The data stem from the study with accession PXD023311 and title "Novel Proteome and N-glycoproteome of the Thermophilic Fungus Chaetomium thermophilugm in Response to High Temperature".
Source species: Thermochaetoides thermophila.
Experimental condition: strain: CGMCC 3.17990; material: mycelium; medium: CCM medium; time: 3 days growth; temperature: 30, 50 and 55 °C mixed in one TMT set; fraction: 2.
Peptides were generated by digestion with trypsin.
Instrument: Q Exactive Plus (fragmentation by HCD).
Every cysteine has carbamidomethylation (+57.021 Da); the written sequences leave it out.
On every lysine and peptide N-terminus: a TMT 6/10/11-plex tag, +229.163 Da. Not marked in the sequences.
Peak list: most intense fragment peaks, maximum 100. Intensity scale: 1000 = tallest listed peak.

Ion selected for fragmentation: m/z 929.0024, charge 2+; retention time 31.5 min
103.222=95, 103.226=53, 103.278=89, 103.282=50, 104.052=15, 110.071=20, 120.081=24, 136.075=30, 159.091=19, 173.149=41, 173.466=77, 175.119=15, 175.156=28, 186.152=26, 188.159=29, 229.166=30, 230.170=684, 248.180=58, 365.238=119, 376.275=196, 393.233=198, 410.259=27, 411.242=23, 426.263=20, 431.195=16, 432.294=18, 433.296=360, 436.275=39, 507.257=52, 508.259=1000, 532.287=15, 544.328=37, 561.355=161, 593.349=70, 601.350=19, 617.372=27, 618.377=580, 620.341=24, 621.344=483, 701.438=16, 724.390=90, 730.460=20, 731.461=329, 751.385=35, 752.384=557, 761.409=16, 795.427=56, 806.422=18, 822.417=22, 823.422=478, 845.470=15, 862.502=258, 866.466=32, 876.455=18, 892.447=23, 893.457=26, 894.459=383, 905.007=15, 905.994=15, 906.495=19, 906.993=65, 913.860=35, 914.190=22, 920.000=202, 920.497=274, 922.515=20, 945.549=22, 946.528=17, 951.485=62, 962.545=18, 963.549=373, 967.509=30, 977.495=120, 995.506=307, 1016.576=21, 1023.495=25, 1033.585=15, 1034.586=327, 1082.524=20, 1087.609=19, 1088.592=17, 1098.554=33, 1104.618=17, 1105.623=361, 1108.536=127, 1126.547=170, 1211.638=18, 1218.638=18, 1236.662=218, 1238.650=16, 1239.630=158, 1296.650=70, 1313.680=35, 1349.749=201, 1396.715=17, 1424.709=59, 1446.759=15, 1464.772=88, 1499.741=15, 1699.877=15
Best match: YDLMAATMLGQGK (very strong)
Calculated mass: 1855.9942 Da | Precursor error: -2.1 ppm | Intensity explained: 86% | Bonds covered: 12 of 12 | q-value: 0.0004 | Neutral mass: 1855.990 Da
Annotated peaks: M immonium = 104.052 | Y immonium = 136.075 | intact tag = 230.170 | a1 = 365.238 | y1 = 376.275 | b1 = 393.233 | internal-DLMA = 431.195 | y2 = 433.296 | b2 = 508.259 | y3-NH3 = 544.328 | y3 = 561.355 | a3 = 593.349 | y4-NH3 = 601.350 | y4 = 618.377 | b3 = 621.344 | a4 = 724.390 | y5 = 731.461 | b4 = 752.384 | a5 = 795.427 | b5 = 823.422 | y6-NH3 = 845.470 | y6 = 862.502 | a6 = 866.466 | b6-H2O = 876.455 | b6 = 894.459 | precursor-H2O^2 = 920.000 | precursor-NH3^2 = 920.497 | y7-NH3 = 946.528 | y7 = 963.549 | a7 = 967.509 | b7-H2O = 977.495 | b7 = 995.506 | y8-H2O = 1016.576 | y8 = 1034.586 | y9-H2O = 1087.609 | y9-NH3 = 1088.592 | a8 = 1098.554 | y9 = 1105.623 | b8-H2O = 1108.536 | b8 = 1126.547 | a9 = 1211.638 | y10 = 1236.662 | b9 = 1239.630 | b10 = 1296.650 | y11 = 1349.749 | a11 = 1396.715 | b11 = 1424.709 | y12-H2O = 1446.759 | y12 = 1464.772